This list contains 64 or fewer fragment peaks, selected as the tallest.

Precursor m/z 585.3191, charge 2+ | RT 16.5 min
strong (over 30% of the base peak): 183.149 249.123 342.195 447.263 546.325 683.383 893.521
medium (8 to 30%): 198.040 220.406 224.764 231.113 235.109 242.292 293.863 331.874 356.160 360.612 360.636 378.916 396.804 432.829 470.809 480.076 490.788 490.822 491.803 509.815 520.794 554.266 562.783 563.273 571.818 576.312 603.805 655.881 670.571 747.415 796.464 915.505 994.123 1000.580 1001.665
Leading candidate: EFPIHVSNVK (prob. 99%)
Monoisotopic mass: 1168.6241 Da | Cleavages seen: 5 of 9 | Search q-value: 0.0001 | Source protein: Large ribosomal subunit protein uL24 (rplX, Q8KAI3) | Location: 69-78 | Order not fixed by the main ion series: V6-K10
Ion assignments: 249.123: a2, 683.383: y6, 893.521: y8, 342.195: y6^2, 546.325: y5, 576.312: p-H2O^2, 796.464: y7, 520.794: y9^2, 356.160: b3-H2O

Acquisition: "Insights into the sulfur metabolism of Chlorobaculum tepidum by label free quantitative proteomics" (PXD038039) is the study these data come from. The sample is from Chlorobaculum tepidum TLS. Recorded for this sample: material: whole cell lysate; time: 20 hours post incubation. Digestion enzyme: trypsin. Fragmentation was carried out by HCD.